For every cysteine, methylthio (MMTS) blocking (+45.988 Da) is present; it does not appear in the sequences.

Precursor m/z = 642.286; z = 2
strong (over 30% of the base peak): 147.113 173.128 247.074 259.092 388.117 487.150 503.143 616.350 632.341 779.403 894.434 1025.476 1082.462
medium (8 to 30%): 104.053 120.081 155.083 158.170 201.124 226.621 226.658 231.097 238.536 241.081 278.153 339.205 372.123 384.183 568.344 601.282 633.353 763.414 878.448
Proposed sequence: EEM[Oxidation]DFPQLMK
Estimated confidence: strong
Next best: EEMDFPQLM[Oxidation]K - very weak
Modifications: oxidation on M3; Monoisotopic mass: 1282.5574 Da; Intensity explained: 46%; Bond coverage: 6 of 9; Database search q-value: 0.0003; Source protein: Eukaryotic translation initiation factor 3 subunit D (EIF3D, O15371); Position in protein: 172-181; Protein's organism: Homo sapiens
Ion assignments for the leading candidate: y(1) at 147.113, y(2) at 278.153, y(5) at 616.350, y(6) at 763.414, y(7) at 878.448, y(8) at 1025.476, b(2) at 259.092, b(2)-H2O at 241.081, b(3)-H2O at 388.117, b(4)-H2O at 503.143, a(2) at 231.097, internal-PQL at 339.205, Imm-M at 104.053, Imm-F at 120.081

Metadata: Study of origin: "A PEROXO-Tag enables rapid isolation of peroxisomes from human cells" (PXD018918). The sample comes from Homo sapiens. Sample conditions: strain: HEK293T; material: whole-cell lysate; extract: none (whole-cell digest); pool: Control-PEROXO and HA-PEROXO cells combined, high pH fractionated. The peptides come from proteins digested with trypsin. The instrument was Q Exactive HF-X.